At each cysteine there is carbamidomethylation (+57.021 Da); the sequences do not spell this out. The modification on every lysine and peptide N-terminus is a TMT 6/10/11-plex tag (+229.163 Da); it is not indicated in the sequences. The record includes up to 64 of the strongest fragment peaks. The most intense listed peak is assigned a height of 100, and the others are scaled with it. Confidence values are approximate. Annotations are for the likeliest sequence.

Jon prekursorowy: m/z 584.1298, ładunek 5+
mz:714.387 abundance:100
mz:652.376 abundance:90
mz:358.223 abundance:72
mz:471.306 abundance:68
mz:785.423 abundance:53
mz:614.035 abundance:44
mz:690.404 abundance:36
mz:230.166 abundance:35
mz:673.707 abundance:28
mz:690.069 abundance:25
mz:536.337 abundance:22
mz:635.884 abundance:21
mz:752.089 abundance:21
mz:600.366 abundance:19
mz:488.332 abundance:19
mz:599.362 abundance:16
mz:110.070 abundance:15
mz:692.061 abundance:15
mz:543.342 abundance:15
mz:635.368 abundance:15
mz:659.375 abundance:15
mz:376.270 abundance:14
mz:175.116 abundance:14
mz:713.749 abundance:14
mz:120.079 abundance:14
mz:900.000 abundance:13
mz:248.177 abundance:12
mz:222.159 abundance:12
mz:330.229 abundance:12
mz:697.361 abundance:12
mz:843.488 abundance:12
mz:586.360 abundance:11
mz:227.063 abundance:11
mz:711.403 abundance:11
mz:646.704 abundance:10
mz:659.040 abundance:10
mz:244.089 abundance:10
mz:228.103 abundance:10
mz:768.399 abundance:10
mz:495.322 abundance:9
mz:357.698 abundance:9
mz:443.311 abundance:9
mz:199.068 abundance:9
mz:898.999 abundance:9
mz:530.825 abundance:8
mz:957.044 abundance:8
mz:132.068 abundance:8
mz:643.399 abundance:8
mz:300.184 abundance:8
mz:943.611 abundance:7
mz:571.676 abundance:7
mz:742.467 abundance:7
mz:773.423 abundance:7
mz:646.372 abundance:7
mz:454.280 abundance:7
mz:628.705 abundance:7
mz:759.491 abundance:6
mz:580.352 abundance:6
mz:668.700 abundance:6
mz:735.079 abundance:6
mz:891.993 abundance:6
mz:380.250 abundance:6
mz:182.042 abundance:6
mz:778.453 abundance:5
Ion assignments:
175.116  y1+
759.491  y4+
380.250  y4++
943.611  y6+
536.337  y7++
600.366  y8++
635.884  y9++
543.342  y10+++
586.360  y11+++
635.368  y12+++
673.707  y13+++
711.403  y14+++
735.079  y15+++
773.423  y16+++
358.223  b1+
471.306  b2+
599.362  b3+
714.387  b4+
785.423  b5+
643.399  y3-NH3+
742.467  y4-NH3+
454.280  b2-NH3+
697.361  b4-NH3+
768.399  b5-NH3+
330.229  a1+
443.311  a2+
244.089  internal QD
230.166  intact tag
Peptide matches: {"QIQDAIDM(ox)EKAQQALVQKR": "99%"}
Mods: oxidation on M8
Calculated monoisotopic mass: 2915.6471 Da
Mass error: -11.8 ppm
Explained intensity: 53%
Measured neutral mass: 2915.613 Da

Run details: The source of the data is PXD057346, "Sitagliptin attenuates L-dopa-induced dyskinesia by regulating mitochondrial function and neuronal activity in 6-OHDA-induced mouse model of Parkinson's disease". The sample comes from Mus musculus. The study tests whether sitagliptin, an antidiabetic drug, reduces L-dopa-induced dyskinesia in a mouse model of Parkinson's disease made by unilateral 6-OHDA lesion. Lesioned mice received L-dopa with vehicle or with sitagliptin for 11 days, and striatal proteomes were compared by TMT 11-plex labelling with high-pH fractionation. Sample details: run type: fraction series; material: striatum; mixed conditions: vehicle + L-dopa and sitagliptin + L-dopa; fraction: fraction 07. Enzyme used for proteolysis: trypsin. MS2 spectra: HCD, acquired on Orbitrap Exploris 240.